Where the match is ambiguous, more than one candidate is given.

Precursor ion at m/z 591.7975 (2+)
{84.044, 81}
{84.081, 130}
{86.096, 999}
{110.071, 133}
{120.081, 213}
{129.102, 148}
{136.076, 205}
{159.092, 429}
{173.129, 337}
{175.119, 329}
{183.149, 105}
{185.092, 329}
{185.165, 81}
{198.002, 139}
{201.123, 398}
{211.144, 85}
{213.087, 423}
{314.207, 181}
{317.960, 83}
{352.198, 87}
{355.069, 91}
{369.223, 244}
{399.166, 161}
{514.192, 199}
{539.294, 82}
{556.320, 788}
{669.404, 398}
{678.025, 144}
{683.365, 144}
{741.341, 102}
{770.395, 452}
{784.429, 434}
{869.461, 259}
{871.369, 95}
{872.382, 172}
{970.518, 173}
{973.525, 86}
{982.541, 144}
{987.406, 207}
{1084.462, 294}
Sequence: DPWDLPVGQR
Confidence: high, 99%
Chemical formula: C53H79N15O16; Theoretical neutral mass: 1181.5829 Da; Protein: Carbohydrate sulfotransferase 14 (CHST14, Q8NCH0); Position in protein: 125-134; Neutral mass: 1181.580 Da; Stretches of unproven order: D1-P2, P6-Q9
Fragment annotation:
{84.044, 81} <Q-NH3 immonium>
{84.081, 130} <unknown>
{86.096, 999} <L/I immonium>
{110.071, 133} <unknown>
{120.081, 213} <unknown>
{129.102, 148} <unknown>
{136.076, 205} <unknown>
{159.092, 429} <W immonium>
{173.129, 337} <unknown>
{175.119, 329} <y1>
{183.149, 105} <internal LP-CO>
{185.092, 329} <a2>
{185.165, 81} <unknown>
{198.002, 139} <unknown>
{201.123, 398} <unknown>
{211.144, 85} <internal LP>
{213.087, 423} <b2>
{314.207, 181} <unknown>
{317.960, 83} <unknown>
{352.198, 87} <unknown>
{355.069, 91} <unknown>
{369.223, 244} <unknown>
{399.166, 161} <b3>
{514.192, 199} <b4>
{539.294, 82} <y5-NH3>
{556.320, 788} <y5>
{669.404, 398} <y6>
{678.025, 144} <unknown>
{683.365, 144} <unknown>
{741.341, 102} <unknown>
{770.395, 452} <unknown>
{784.429, 434} <y7>
{869.461, 259} <unknown>
{871.369, 95} <unknown>
{872.382, 172} <unknown>
{970.518, 173} <y8>
{973.525, 86} <unknown>
{982.541, 144} <unknown>
{987.406, 207} <unknown>
{1084.462, 294} <unknown>

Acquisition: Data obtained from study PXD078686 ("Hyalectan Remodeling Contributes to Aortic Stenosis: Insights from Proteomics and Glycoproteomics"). The sample originates from Homo sapiens. Human aortic valve leaflets from heart transplant donors (controls) and from patients with calcific aortic valve disease, the latter split into noncalcified and calcified regions, were profiled by extracellular matrix proteomics to study hyalectan remodelling. This dataset holds the guanidine hydrochloride (core matrisome) extracts. Sample conditions: material: aortic valve leaflet; extract: 4 M guanidine hydrochloride extract (core matrisome), deglycosylated. Proteins were proteolysed with trypsin. The measurements used Q Exactive HF as the mass spectrometer and HCD for fragmentation.